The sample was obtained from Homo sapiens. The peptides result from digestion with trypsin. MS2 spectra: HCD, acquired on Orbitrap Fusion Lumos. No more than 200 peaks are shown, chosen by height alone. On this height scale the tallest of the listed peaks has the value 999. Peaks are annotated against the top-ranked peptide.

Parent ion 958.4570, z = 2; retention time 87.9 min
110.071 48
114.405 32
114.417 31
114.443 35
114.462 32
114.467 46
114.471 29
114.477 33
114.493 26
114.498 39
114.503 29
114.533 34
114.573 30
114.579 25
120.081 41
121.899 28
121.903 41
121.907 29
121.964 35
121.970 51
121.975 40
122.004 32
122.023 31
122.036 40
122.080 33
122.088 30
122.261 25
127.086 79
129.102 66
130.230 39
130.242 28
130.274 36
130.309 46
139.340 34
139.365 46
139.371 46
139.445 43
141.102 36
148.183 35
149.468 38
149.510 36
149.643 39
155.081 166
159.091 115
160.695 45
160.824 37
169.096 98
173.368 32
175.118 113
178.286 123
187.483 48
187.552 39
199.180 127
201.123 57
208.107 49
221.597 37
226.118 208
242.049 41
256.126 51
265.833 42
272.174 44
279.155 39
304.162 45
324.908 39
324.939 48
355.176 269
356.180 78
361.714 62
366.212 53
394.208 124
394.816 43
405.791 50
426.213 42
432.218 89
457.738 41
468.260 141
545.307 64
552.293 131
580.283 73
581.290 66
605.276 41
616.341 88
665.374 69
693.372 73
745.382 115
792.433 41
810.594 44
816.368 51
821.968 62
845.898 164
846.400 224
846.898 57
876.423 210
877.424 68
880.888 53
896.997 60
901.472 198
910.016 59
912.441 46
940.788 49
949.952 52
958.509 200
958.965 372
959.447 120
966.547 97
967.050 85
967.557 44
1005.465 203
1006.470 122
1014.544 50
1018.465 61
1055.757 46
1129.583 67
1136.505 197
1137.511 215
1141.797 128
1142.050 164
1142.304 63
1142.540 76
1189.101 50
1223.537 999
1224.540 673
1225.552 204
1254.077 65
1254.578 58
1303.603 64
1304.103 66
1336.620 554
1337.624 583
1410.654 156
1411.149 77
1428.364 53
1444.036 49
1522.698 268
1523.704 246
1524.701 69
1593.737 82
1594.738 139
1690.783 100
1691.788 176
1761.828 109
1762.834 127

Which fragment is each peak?
127.086 → a(2)
141.102 → PA-CO internal
155.081 → b(2)
159.091 → W immonium
169.096 → PA internal
175.118 → y(1)
201.123 → LS internal
208.107 → b(3)-H2O
226.118 → b(3)
304.162 → y(2)
355.176 → PAW internal
356.180 → PAW internal iso1
366.212 → a(5)
394.208 → b(5)
426.213 → APAW internal
432.218 → y(3)
468.260 → PAWL internal
545.307 → y(4)
552.293 → a(6)
580.283 → b(6)
616.341 → y(5)
665.374 → a(7)
693.372 → b(7)
745.382 → y(6)
845.898 → y(14)(2+)
846.400 → y(14)(2+) iso1
846.898 → y(14)(2+) iso2
876.423 → y(7)
877.424 → y(7) iso1
1005.465 → y(8)
1006.470 → y(8) iso1
1136.505 → y(9)
1137.511 → y(9) iso1
1223.537 → y(10)
1224.540 → y(10) iso1
1225.552 → y(10) iso2
1336.620 → y(11)
1337.624 → y(11) iso1
1522.698 → y(12)
1523.704 → y(12) iso1
1524.701 → y(12) iso2
1593.737 → y(13)
1594.738 → b(15)-H2O
1690.783 → y(14)
1691.788 → y(14) iso1
1761.828 → y(15)
1762.834 → y(15) iso1

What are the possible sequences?
GPAPAWLSMEMEALQER, probability 99%

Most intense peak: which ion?
At m/z 1223.537 the ion is y(10), which denotes the last 10 residues (SMEMEALQER), charge 1+.

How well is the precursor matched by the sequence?
The calculated m/z comes out at 958.4557, for an error of +1.4 ppm.

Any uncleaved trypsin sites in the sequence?
None present.

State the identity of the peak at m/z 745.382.
The peak at m/z 745.382 is assigned to y(6), which represents the last 6 residues (EALQER), charge 1+.